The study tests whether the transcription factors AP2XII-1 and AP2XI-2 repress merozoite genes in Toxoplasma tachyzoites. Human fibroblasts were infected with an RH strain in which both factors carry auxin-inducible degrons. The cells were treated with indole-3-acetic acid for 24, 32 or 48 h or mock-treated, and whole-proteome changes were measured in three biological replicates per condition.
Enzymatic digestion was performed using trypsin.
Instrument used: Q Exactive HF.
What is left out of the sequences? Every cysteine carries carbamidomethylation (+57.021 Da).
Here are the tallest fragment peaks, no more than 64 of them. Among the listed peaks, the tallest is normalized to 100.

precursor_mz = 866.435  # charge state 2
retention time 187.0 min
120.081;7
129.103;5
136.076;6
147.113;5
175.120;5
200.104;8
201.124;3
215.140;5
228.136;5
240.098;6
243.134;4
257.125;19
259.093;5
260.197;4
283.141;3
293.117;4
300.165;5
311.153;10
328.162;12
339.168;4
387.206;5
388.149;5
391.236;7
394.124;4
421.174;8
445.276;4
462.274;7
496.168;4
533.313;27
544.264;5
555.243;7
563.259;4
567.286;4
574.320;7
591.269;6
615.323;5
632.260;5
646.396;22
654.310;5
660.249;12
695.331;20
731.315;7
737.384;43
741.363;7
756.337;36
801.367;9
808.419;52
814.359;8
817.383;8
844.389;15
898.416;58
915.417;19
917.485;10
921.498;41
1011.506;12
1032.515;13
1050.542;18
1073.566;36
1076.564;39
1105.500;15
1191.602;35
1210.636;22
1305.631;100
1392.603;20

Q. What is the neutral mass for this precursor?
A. The neutral mass is 1730.855 Da, from (m/z − 1.00728) × 2.

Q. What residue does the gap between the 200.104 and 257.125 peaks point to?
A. The residue mass of glycine (G) is 57.021, which matches the gap of 57.021.

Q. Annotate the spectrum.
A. 1305.63 y12; 1076.56 y10; 1191.60 y11; 533.31 y5; 646.40 y6; 257.13 b3; 328.16 b4; 200.10 b2; 462.27 y4; 391.24 y3; 240.10 b3-17; 147.11 y1; 129.10 y1-18; 300.17 a4; 387.21 internal-IAAM; 228.14 internal-GAV; 260.20 y2

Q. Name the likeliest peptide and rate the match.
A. AQGAVNDSEDVIAAMIK
Assignment confidence: confident

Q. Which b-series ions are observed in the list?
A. b2, b3 and b4.

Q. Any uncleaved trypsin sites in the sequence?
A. No missed cleavages.